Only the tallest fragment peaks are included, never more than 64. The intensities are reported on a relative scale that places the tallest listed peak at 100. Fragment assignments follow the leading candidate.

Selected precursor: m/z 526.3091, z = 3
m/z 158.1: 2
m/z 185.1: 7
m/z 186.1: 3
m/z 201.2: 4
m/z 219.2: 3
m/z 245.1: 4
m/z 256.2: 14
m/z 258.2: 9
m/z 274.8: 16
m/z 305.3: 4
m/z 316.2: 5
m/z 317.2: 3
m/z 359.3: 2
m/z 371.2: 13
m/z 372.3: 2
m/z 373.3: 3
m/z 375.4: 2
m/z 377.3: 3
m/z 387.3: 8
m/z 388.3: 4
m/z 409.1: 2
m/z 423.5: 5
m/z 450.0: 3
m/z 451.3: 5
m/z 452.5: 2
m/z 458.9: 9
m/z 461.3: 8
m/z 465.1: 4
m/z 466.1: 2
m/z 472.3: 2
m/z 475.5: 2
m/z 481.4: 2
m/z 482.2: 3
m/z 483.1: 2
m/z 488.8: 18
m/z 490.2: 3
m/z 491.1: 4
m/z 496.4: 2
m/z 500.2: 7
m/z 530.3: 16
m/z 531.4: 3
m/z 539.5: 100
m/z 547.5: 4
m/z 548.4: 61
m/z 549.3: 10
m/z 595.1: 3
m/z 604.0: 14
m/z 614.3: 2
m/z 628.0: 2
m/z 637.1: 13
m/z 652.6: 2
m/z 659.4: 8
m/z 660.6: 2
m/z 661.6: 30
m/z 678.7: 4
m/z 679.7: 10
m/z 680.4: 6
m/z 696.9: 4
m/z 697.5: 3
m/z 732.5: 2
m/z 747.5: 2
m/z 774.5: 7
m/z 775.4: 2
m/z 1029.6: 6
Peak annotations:
y4++: 539.5
y2: 548.4
y6++: 661.6
y8+++: 488.8
y2++: 274.8
y2-H2O or y4-H2O++: 530.3
b3: 256.2
y5++: 604.0
b4: 371.2
y2 isotope: 549.3
b5: 500.2
b2: 185.1
b7: 1029.6
y1: 451.3
b5-H2O: 482.2
b4 isotope: 372.3
y8++: 732.5
y1 isotope: 452.5
Peptide matches:
  (+42.01)-AAADEPK(+304.21)PK(+304.21) - 0.99
Elemental formula: C56[13C]14H117N17[15N]2O21 | Theoretical neutral mass: 1575.9082 Da | Cleavages seen: 7 of 8 | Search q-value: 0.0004

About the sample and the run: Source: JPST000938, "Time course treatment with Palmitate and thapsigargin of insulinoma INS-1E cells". The analysed material came from Rattus rattus. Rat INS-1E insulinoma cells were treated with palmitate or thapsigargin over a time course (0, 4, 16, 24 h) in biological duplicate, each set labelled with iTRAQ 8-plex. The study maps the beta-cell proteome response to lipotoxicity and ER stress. Experimental condition: material: INS-1E insulinoma cells; strain: INS-1E. The protease here was trypsin. Which instrument and fragmentation? LTQ Orbitrap Velos and CID. Low-resolution MS/MS; allow 0.5 m/z on fragment masses.